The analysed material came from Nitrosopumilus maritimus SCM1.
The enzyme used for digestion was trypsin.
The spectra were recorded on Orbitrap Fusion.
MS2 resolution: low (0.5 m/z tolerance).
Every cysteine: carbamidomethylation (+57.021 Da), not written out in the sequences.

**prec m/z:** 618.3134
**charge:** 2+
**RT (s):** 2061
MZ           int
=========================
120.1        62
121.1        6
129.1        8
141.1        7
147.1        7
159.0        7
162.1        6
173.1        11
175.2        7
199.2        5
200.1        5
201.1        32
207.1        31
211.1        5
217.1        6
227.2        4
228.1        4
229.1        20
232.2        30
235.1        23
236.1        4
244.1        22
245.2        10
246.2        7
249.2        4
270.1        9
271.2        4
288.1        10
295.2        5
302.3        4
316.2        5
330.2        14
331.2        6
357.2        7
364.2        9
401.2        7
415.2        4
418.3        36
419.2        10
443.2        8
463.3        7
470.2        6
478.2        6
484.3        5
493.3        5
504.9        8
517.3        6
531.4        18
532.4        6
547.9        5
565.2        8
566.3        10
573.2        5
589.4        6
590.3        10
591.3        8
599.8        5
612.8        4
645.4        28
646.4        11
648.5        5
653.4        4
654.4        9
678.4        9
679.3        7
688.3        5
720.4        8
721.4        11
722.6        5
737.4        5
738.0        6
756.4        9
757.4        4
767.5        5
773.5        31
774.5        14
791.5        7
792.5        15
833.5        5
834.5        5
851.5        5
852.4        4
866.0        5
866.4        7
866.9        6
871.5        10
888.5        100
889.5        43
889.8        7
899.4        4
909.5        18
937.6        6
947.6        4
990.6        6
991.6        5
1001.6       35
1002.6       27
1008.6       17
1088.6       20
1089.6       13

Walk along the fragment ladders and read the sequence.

The precursor ion at m/z 618.3134 carries charge 2+, so its neutral mass is 1234.612 Da.

y series from the C-terminal end, starting value H2O + H+ (19.018):
y1 175.2: +156.2 = R
y2 232.2: +57.0 = G
y3 418.3: +186.1 = W
y4 531.4: +113.1 = L/I
y5 645.4: +114.0 = N
y6 773.5: +128.1 = K/Q
y7 888.5: +115.0 = D
y8 1001.6: +113.1 = L/I
y9 1088.6: +87.0 = S
Subtract the last y ion from the whole peptide (MH+): 147.0 = F

b ladder as read from the N-terminus, with a proton (1.007) as the base:
b2 235.1: +234.1 = perhaps A + Y, or F + S, or H + P, or M(+15.99) + S (order unknown)
b4 463.3: +228.2 = perhaps D + L/I, or E + V, or M + P, or N + N (order unknown)
b5 591.3: +128.0 = K/Q

The matching peptide is FSIDQNLWGR; 1234.609 Da is its calculated mass. These steps cannot tell L from I or K from Q.

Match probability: 99%
Annotated peaks:
  888.5 y7
  889.5 y7 M+1
  418.3 y3
  1001.6 y8
  773.5 y6
  207.1 a2
  232.2 y2
  645.4 y5
  1002.6 y8 M+1
  235.1 b2
  1088.6 y9
  531.4 y4
  774.5 y6 M+1
  330.2 b3-H2O
  1089.6 y9 M+1
  646.4 y5 M+1
  419.2 y3 M+1
  871.5 y7-NH3
  756.4 y6-NH3
  591.3 b5
  401.2 y3-NH3
  463.3 b4
  175.2 y1
  217.1 b2-H2O
  532.4 y4 M+1
  573.2 b5-H2O
  688.3 b6-NH3
  757.4 y6-NH3 M+1